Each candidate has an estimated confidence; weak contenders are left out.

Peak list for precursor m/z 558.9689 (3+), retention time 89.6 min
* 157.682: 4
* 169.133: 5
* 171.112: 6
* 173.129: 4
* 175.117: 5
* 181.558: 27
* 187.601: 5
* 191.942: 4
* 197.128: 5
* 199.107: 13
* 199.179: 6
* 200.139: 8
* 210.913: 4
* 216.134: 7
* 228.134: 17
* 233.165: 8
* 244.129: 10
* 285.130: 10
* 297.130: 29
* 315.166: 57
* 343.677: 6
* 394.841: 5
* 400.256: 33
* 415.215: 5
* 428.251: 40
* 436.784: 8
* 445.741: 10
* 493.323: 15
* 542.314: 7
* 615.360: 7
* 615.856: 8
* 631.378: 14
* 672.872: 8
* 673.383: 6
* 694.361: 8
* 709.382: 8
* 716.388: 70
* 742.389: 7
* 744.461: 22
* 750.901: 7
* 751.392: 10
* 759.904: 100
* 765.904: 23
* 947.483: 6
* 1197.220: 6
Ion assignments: y1 +R (175.117), y5 (631.378), y6 +L (744.461), y7++ +K (436.784), y8++ +L (493.323), y10++ +ED (615.360), y11++ +D (672.872), y12++ +S (716.388), y13++ +S (759.904), b2 +[+57.0215]-VS (244.129), b13++ (750.901), y13-NH3++ (751.392), a2 (216.134), y10++ isotope (615.856)
Suggested sequence: [+57.0215]-VSSDEDLKLTELLR [more likely than not, 80%]; alternatively anything else [less likely, 20%]
Neutral mass: 1673.885 Da

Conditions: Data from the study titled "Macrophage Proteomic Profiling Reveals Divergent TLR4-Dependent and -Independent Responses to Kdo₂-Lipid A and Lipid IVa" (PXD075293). Source species: Mus musculus. Recorded for this sample: strain: immortalized bone-marrow-derived macrophages (iBMDM); material: cells; genotype: wild type; treatment: Pam3CSK4 priming then transfected Kdo2-lipid A (double stimulation); time: 6 h priming then 24 h transfection. Enzyme: trypsin. The instrument in this experiment was LTQ Orbitrap Elite; ions were fragmented by HCD.